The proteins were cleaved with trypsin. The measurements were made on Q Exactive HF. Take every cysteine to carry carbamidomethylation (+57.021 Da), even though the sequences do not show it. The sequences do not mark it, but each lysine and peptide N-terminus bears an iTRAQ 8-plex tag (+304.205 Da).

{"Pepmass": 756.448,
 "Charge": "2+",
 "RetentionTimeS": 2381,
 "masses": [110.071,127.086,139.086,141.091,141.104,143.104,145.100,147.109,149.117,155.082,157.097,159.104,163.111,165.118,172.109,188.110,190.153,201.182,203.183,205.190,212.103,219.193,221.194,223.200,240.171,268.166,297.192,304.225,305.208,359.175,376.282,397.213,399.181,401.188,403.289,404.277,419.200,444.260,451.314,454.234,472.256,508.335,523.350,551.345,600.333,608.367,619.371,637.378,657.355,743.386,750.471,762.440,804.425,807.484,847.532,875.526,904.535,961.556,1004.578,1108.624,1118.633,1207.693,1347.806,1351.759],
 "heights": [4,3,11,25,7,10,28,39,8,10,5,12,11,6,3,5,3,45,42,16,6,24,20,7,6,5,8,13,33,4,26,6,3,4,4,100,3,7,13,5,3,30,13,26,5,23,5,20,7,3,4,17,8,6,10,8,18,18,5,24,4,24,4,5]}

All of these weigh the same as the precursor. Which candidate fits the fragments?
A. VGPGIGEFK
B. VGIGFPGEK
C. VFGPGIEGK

(C)
b and y ions matched: 3 for A, 5 for B and 12 for C.

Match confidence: near certain, 99%
Annotation:
ion	m/z
internal GP-CO	127.086
internal GP	155.082
internal GPG	212.103
internal PGI	268.166
whole tag	305.208
a1+	376.282
b1+	404.277
y6-NH3++	444.260
y1+	451.314
y2+	508.335
a2+	523.350
b2+	551.345
b3+	608.367
y3-H2O+	619.371
y3+	637.378
b5+	762.440
y5+	807.484
a6+	847.532
b6+	875.526
y6+	904.535
y7+	961.556
y8+	1108.624